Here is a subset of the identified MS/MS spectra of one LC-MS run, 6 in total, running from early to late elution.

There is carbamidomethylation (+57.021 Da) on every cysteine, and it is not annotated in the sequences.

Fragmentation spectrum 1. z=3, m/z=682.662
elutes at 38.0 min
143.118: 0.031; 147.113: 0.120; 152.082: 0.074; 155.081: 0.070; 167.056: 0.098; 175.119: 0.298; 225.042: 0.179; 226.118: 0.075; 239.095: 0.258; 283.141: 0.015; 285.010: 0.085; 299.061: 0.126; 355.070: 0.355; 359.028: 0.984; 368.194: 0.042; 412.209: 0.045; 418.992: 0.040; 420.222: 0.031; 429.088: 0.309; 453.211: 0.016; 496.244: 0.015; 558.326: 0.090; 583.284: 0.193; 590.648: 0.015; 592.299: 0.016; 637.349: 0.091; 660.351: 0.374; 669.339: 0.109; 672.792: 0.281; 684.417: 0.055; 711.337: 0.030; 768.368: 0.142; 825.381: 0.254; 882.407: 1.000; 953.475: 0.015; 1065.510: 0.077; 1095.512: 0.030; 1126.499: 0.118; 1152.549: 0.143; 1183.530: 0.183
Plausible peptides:
1. QAGGVGAAGPGAGGGVGGGGAYSSAR (0.90)
Modifications: none
Precursor neutral mass: 2044.964 Da
Peak identities:
175.119	y1+
226.118	int(AGP)
283.141	y5-H2O++
420.222	y4+
453.211	b6-NH3+
583.284	y5+
669.339	b9+
711.337	y7+
768.368	y8+
825.381	y9+
882.407	y10+
1065.510	b15+
1095.512	y13+
1152.549	y14+

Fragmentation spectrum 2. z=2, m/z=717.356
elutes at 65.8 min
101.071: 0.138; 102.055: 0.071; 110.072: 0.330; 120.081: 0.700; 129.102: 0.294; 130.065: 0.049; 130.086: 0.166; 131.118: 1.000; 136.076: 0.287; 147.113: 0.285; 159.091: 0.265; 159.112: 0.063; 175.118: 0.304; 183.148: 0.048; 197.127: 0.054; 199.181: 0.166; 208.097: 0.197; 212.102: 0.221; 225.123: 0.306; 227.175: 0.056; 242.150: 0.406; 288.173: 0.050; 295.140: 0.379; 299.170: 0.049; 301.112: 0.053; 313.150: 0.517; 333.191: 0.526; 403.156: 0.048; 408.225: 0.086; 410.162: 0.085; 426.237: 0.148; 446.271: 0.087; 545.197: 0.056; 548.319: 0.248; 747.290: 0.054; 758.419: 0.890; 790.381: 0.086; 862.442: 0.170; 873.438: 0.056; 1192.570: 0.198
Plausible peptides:
1. LQGDFDPNTIWK (0.99)
Modifications: none
Precursor neutral mass: 1432.697 Da
Peak identities:
101.071	imm Q
120.081	imm F
129.102	y1-H2O+
130.086	y1-NH3+
147.113	y1+
159.091	imm W
212.102	int(PN)
225.123	b2-NH3+
242.150	b2+
295.140	int(PNT-H2O)
299.170	b3+
301.112	int(QGD)
313.150	int(PNT)
333.191	y2+
426.237	int(PNTI)
446.271	y3+
758.419	y6+
873.438	y7+
1192.570	y10+

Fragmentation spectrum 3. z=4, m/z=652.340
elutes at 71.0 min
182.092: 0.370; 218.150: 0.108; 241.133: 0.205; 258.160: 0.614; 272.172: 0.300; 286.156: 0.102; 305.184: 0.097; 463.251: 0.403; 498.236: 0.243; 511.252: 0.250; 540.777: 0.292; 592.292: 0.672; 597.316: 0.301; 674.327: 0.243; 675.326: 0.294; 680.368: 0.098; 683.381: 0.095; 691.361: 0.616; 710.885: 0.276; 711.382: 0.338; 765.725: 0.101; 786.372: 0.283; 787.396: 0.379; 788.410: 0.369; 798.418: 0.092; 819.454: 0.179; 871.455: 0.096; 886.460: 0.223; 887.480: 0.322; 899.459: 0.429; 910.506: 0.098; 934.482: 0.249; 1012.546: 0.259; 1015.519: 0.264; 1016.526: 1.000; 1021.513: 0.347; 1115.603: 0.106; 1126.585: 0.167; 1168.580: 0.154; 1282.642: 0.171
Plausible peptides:
1. QAITDGLRENILNFSDKVEGTSAK (0.90)
Modifications: none
Precursor neutral mass: 2605.331 Da
Peak identities:
182.092	b2-H2O+
218.150	y2+
305.184	y3+
463.251	y5+
540.777	b10-H2O++
592.292	y6+
597.316	b11-H2O++
674.327	y7-NH3+
691.361	y7+
710.885	b13-H2O++
711.382	b13-H2O++ 13C
819.454	y8+
934.482	y9+
1021.513	y10+
1168.580	y11+

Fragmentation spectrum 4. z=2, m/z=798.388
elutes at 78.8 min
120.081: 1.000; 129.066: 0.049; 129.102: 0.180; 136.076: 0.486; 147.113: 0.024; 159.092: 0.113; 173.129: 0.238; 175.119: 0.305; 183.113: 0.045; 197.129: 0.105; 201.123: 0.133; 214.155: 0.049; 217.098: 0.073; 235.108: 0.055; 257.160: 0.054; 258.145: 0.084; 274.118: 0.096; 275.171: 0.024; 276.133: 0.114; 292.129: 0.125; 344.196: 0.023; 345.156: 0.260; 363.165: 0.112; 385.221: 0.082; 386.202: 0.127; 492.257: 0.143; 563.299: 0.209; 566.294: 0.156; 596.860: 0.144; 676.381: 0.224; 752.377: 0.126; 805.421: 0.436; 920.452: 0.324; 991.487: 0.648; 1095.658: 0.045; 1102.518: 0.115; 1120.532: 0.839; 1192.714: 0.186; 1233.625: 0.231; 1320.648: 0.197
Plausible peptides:
1. AGFSIEADELASMVR (0.99)
Modifications: none
Precursor neutral mass: 1594.761 Da
Peak identities:
120.081	imm F
129.066	b2+
173.129	int(SI-CO)
175.119	y1+
183.113	int(SI-H2O)
201.123	int(SI)
217.098	int(FS-H2O)
235.108	int(FS)
257.160	y2-NH3+
274.118	int(GFS-H2O)
276.133	b3+
292.129	int(GFS)
345.156	b4-H2O+
363.165	b4+
492.257	y4+
563.299	y5+
676.381	y6+
805.421	y7+
920.452	y8+
991.487	y9+
1102.518	y10-H2O+
1120.532	y10+
1233.625	y11+
1320.648	y12+

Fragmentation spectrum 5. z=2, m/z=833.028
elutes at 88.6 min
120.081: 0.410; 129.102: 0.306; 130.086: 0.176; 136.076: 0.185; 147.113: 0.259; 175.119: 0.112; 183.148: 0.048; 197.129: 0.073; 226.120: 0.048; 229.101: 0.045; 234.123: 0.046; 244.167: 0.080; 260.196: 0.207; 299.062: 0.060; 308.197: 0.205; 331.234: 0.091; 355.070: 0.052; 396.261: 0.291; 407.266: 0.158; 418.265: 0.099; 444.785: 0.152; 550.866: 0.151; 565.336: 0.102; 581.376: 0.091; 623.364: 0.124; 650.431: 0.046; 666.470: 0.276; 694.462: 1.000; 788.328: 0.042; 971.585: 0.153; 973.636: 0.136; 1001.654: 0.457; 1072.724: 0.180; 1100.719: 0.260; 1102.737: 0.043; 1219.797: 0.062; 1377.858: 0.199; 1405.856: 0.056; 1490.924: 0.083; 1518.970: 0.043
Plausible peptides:
1. RLPLTIPPLVFSALK (0.99)
Modifications: none
Precursor neutral mass: 1664.041 Da
Peak identities:
120.081	imm F
129.102	y1-H2O+
130.086	y1-NH3+
147.113	y1+
260.196	y2+
308.197	int(IPP)
331.234	y3+
396.261	b7++
407.266	int(PPLV)
418.265	y4+
444.785	b8++
550.866	b10++
565.336	y5+
581.376	b5+
666.470	a6+
694.462	b6+
971.585	y9+
1001.654	b9+
1072.724	a10+
1100.719	b10+
1377.858	y13-H2O+
1405.856	b13+
1490.924	y14-H2O+

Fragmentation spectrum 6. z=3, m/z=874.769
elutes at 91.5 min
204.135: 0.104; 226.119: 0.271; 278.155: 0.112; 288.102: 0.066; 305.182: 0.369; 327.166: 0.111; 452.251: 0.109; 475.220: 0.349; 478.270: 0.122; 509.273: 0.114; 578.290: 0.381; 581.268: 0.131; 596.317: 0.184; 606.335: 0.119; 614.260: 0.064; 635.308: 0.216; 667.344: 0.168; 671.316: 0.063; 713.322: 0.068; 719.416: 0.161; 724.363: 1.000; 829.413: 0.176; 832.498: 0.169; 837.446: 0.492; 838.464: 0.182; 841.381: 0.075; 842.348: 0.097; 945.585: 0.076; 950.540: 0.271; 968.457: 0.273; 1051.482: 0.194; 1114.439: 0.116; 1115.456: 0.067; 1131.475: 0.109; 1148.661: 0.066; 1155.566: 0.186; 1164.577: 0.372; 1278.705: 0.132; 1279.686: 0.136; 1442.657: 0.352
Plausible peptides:
1. (+42.01)-MNPTQKPEPVYDMVILGASGFTGK (0.99)
Modifications: acetylation on the N-terminus
Precursor neutral mass: 2621.285 Da
Peak identities:
204.135	y2+
288.102	b2+
305.182	y3+
327.166	int(PTQ)
452.251	y4+
475.220	int(PVYD)
509.273	y5+
578.290	y6-H2O+
614.260	b5+
667.344	y7+
713.322	b12-NH3++
724.363	y8+
837.446	y9+
950.540	y10+
968.457	b8+
1164.577	b10+
1442.657	b12+

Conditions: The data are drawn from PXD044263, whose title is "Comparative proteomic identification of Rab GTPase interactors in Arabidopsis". Organism: Arabidopsis thaliana. The study sought candidate interactors of post-Golgi Rab GTPases in Arabidopsis roots. GFP-tagged RAB-A5c, RAB-A2a and RAB-G3f were pulled down with anti-GFP beads from crosslinked microsomes, with untagged wild-type Col-0 plants as control, about three replicates per line. Interactor lists were ranked by comparing the proteomes. Protease: trypsin. Source instrument: Q Exactive.